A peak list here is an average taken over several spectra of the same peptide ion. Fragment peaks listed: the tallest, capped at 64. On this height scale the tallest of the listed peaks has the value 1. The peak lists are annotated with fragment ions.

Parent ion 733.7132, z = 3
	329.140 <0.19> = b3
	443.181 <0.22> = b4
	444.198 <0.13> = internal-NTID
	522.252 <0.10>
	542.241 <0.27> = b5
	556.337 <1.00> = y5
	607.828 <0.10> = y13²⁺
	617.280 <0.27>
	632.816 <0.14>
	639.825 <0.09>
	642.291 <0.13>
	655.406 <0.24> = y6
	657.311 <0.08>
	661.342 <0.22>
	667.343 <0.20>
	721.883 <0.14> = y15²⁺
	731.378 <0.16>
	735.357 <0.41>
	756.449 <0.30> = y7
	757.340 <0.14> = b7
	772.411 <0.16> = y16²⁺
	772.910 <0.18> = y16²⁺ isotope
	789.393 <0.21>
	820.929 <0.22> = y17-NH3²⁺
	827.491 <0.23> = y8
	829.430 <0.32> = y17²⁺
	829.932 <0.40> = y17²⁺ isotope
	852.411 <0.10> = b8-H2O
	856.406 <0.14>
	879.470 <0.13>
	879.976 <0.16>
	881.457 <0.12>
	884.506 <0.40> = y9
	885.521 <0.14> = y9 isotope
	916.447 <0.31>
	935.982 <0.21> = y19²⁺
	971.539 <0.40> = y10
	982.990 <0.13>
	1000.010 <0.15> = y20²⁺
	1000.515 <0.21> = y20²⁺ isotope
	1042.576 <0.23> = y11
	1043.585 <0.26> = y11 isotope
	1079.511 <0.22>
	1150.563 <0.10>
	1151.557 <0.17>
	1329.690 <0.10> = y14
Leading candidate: AEQNVNTIDATASGATVPSKPK 0.99
Mods: none
Elemental formula: C92H155N27O35
Theoretical neutral mass: 2198.1179 Da
Explained intensity: 65%
Backbone bonds with an ion: 15 of 21

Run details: The sample was prepared from Zea mays. Fragmentation mode: CID.